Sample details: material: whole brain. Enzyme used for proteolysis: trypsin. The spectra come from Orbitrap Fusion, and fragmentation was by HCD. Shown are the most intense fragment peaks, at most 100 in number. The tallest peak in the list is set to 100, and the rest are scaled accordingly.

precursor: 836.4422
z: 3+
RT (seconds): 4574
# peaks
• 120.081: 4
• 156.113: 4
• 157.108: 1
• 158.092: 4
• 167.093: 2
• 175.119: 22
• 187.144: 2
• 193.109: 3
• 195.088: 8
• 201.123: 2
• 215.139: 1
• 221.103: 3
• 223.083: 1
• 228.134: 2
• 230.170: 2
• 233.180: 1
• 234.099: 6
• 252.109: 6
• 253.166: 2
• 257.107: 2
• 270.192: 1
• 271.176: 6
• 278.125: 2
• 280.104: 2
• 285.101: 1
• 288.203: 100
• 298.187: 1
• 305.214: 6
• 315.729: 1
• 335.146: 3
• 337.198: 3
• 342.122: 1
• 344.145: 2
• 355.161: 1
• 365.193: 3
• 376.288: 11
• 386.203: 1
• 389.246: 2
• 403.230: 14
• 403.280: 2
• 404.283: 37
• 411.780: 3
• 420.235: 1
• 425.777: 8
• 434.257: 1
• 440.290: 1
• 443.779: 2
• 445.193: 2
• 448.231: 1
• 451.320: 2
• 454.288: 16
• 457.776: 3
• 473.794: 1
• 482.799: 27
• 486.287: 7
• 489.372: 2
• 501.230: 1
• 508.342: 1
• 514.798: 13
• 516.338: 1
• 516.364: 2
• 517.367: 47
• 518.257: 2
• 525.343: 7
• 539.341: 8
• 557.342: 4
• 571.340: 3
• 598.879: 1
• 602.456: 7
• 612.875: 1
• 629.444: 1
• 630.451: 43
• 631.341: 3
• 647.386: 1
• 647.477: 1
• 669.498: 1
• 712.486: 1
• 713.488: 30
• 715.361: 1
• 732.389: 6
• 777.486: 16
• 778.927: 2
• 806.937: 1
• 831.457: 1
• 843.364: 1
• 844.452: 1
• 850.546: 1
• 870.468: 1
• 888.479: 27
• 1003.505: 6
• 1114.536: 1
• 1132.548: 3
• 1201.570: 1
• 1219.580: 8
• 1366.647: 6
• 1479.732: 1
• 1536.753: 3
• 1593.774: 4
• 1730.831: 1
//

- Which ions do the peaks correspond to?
  y1 175.119
y2 288.203
y3 403.230
y4 518.257
y5 631.341
y6 732.389
y7 831.457
y8 888.479
y9 1003.505
y10 1132.548
y11 1219.580
y12 1366.647
y13 1479.732
y14 1536.753
y15 1593.774
y16 1730.831
b1 404.283
b2 517.367
b3 630.451
b4 777.486
b5^2+ 457.776
b6^2+ 486.287
b7^2+ 514.798
b8^2+ 571.340
y1-H2O 157.108
y1-NH3 158.092
y2-H2O 270.192
y2-NH3 271.176
y3-NH3 386.203
y4-NH3 501.230
y6-NH3 715.361
y8-H2O 870.468
y10-H2O 1114.536
y11-H2O 1201.570
b4-CH4SO 713.488
b5-CH4SO 850.546
a1 376.288
a2 489.372
a3 602.456
int. HG-CO 167.093
int. TL-CO 187.144
int. HG 195.088
int. VT 201.123
int. TL 215.139
int. GGL 228.134
int. HGG 252.109
int. M[Oxidation]H-CO 257.107
int. M[Oxidation]H 285.101
int. M[Oxidation]HG 342.122
int. LDD 344.145
int. HGGL 365.193
int. TLDD 445.193
immonium F 120.081
whole tag 305.214

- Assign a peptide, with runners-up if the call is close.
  {"[TMTpro]-VLIM[Oxidation]HGGLFSEDGVTLDDIR": "99%"}

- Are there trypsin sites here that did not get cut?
  Zero.

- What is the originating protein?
  Serine/threonine-protein phosphatase 5 (Ppp5c, P53042), residues 348 to 367; it is shared, with other genes numbering 1.

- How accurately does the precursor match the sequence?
  Theoretical m/z = 836.4427, thus error = -0.6 ppm.

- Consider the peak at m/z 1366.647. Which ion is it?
  What appears at m/z 1366.647 is y12, namely the last 12 residues (FSEDGVTLDDIR), charge 1+.